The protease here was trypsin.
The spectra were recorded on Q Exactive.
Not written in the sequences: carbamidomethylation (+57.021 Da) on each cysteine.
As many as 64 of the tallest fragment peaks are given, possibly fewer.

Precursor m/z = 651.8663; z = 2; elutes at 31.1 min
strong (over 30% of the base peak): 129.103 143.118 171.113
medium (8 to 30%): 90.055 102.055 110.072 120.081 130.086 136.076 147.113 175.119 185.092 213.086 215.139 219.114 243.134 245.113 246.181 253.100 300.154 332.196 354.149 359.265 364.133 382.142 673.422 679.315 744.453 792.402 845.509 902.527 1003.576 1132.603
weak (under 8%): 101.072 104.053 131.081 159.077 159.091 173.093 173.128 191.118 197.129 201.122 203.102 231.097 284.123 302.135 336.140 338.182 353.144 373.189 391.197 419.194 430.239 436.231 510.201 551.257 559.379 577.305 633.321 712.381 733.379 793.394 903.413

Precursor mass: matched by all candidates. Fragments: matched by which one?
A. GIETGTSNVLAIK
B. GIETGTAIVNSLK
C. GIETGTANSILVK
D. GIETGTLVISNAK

GIETGTANSILVK, listed as C.

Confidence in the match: 99%
Identified fragments: 102.055 Imm-E; 129.103 y1-H2O; 130.086 y1-NH3; 131.081 int. TG-CO; 143.118 a2; 147.113 y1; 159.077 int. TG; 171.113 b2; 173.093 int. TA; 173.128 int. SI-CO; 201.122 int. SI; 203.102 int. ET-CO; 213.086 int. ET-H2O; 215.139 int. IE-CO; 231.097 int. ET; 243.134 int. IE; 246.181 y2; 300.154 b3; 359.265 y3; 559.379 y5; 673.422 y6; 744.453 y7; 845.509 y8; 902.527 y9; 1003.576 y10; 1132.603 y11